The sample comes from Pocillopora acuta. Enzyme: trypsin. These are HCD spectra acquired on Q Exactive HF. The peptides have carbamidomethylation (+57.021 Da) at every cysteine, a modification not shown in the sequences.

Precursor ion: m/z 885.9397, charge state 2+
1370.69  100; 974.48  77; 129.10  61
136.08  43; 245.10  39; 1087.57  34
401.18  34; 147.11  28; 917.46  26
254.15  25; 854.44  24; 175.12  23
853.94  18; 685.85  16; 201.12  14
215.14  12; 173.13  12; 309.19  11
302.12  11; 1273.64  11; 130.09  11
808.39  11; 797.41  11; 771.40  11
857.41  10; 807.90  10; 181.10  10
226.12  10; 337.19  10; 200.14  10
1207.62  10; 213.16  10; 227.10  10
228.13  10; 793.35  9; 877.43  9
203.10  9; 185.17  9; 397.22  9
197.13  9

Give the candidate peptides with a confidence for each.
VGPM[+15.9949]PWLGPQTEDSIK
Chance of being right: 99%

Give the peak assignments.
* 1370.69 = y12
* 974.48 = y9
* 129.10 = a2
* 245.10 = internal PM[+15.9949]
* 1087.57 = y10
* 401.18 = b4
* 147.11 = y1
* 917.46 = y8
* 254.15 = b3
* 854.44 = parent-CH4SO(2+) M+1
* 853.94 = parent-CH4SO(2+)
* 685.85 = y12(2+)
* 201.12 = internal SI
* 173.13 = internal SI-CO
* 302.12 = internal GPM[+15.9949]
* 1273.64 = y11
* 130.09 = y1-NH3
* 797.41 = b7
* 807.90 = y14(2+)
* 226.12 = internal PQ
* 337.19 = b4-CH4SO
* 877.43 = parent-NH3(2+)
* 397.22 = internal PWL

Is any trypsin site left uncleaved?
Missed sites: 0.